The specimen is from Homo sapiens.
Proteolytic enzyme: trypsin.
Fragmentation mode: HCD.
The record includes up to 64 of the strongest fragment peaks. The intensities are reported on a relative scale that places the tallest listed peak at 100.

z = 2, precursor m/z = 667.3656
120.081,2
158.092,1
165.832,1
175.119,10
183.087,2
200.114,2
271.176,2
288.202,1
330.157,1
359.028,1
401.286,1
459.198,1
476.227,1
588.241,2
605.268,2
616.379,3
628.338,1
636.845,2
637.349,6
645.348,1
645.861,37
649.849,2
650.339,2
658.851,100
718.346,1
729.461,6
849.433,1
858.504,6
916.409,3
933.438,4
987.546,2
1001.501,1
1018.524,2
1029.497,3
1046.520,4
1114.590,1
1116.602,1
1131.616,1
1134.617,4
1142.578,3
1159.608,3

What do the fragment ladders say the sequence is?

The neutral mass of the precursor (m/z 667.3656, 2+) is 1332.717 Da.

y series (read from the C-terminus; start 19.018, water plus a proton):
y1 175.119: +156.101 = R
y2 288.202: +113.083 = L/I
y3 401.286: +113.084 = L/I
y5 616.379: +215.093 = possibly N + T, or Q + S
y6 729.461: +113.082 = L/I
y7 858.504: +129.043 = E
y8 987.546: +129.042 = E
y9 1134.617: +147.071 = F
Difference between MH+ and the last y ion: 199.11 = possibly A + Q

Take a proton (1.007) as the start and read the b series from the N-terminus:
b(n) 200.114: +199.107 = possibly A + Q
b(n) 476.227: +276.113 = possibly E + F
b(n) 605.268: +129.041 = E
b(n) 718.346: +113.078 = L/I
b(n) 933.438: +215.092 = possibly N + T, or Q + S
b(n) 1046.520: +113.082 = L/I
b(n) 1159.608: +113.088 = L/I
From the final b ion to the whole peptide (MH+ minus water): 156.11 = R

The steps fix <gap 199.107>FEEL<gap 215.092>LLR, where a mass stands for residues that they leave open. Any L could be I.

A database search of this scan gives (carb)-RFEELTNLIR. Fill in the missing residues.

Gap 199.107 -> (carb)-R (199.107)
Gap 215.092 -> TN (215.091)
The peptide's calculated mass is 1332.715 Da.

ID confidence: confident
Peak assignments: 658.851 = prec-NH3++; 175.119 = y(1); 858.504 = y(7); 729.461 = y(6); 1134.617 = y(9); 933.438 = b(7); 1046.520 = b(8); 616.379 = y(5); 1159.608 = b(9); 916.409 = b(7)-NH3; 1142.578 = b(9)-NH3; 1029.497 = b(8)-NH3; 987.546 = y(8); 588.241 = b(4)-NH3; 120.081 = Imm-F; 200.114 = b(1); 271.176 = y(2)-NH3; 605.268 = b(4); 718.346 = b(5); 1116.602 = y(9)-H2O; 459.198 = b(3)-NH3; 1131.616 = a(9); 476.227 = b(3); 288.202 = y(2); 401.286 = y(3); 158.092 = y(1)-NH3; 330.157 = b(2)-NH3